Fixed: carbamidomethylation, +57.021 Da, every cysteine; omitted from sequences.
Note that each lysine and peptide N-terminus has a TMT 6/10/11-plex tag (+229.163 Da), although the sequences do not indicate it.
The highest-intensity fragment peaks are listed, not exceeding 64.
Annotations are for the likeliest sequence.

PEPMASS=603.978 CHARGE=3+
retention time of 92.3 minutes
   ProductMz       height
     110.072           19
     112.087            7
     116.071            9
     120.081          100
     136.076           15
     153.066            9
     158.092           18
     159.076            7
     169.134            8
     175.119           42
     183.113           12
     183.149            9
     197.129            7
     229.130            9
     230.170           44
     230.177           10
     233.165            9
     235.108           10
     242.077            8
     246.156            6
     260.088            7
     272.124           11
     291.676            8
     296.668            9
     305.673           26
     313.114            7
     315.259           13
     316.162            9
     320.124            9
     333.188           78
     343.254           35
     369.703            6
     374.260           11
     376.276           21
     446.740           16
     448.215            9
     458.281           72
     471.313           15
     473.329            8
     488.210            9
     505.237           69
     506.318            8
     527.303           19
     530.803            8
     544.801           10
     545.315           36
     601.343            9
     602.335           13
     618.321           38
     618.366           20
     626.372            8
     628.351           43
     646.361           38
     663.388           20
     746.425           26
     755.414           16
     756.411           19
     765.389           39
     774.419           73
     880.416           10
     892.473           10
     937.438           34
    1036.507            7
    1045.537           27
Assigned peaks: y1 175.119, y2 246.156, y3 333.188, y4 448.215, y5 505.237, y6 618.321, y7 765.389, y8 880.416, y9 937.438, y10 1036.507, b1 343.254, b2 458.281, b3 545.315, b4 646.361, b5 774.419, b8 1045.537, y1-NH3 158.092, y2-NH3 229.130, y3-NH3 316.162, y5-NH3 488.210, b3-H2O 527.303, b4-H2O 628.351, b5-H2O 756.411, a1 315.259, a4 618.366, a5 746.425, int SA 159.076, int GDS-H2O 242.077, int GDS 260.088, int VGD 272.124, int GDF 320.124, imm R-NH3 112.087, imm F 120.081, intact tag 230.170
Candidates:
* LDSTQVGDFLGDSAR: 0.99
Modifications: only the fixed ones | Monoisotopic mass: 1808.9107 Da | Cleavages seen: 14 of 14 | Protein match: Brefeldin A-inhibited guanine nucleotide-exchange protein 2 (ARFGEF2, Q9Y6D5) | Protein positions: 688-702 | Neutral mass: 1808.912 Da | Stretches of unproven order: none

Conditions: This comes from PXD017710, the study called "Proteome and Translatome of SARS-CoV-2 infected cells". The sample material stems from Homo sapiens. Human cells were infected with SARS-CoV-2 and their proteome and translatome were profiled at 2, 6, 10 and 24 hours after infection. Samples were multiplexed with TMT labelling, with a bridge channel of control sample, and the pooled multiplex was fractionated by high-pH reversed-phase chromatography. Experimental condition: run type: fraction series; material: cells; fraction: 3. The peptides come from proteins digested with trypsin. Data were collected with HCD fragmentation on Q Exactive HF.